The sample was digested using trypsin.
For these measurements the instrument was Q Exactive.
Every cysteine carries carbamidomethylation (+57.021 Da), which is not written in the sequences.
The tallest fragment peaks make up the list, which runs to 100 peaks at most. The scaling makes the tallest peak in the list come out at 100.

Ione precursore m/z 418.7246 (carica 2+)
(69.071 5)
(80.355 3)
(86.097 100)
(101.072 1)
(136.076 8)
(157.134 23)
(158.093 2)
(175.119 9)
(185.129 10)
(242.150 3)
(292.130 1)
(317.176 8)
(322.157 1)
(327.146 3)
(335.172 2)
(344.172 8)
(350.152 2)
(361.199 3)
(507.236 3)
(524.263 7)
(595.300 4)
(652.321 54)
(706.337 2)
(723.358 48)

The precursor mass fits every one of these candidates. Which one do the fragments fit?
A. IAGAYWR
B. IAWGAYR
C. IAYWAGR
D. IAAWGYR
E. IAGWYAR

Chosen: A (IAGAYWR).

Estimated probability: 99%
Ions assigned:
86.097 → L/I immonium
652.321 → y(5)
723.358 → y(6)
157.134 → a(2)
185.129 → b(2)
175.119 → y(1)
344.172 → y(2)-NH3
136.076 → Y immonium
524.263 → y(3)
595.300 → y(4)
507.236 → y(3)-NH3
361.199 → y(2)
242.150 → b(3)
350.152 → internal YW
158.093 → y(1)-NH3
706.337 → y(6)-NH3
322.157 → internal YW-CO
292.130 → internal GAY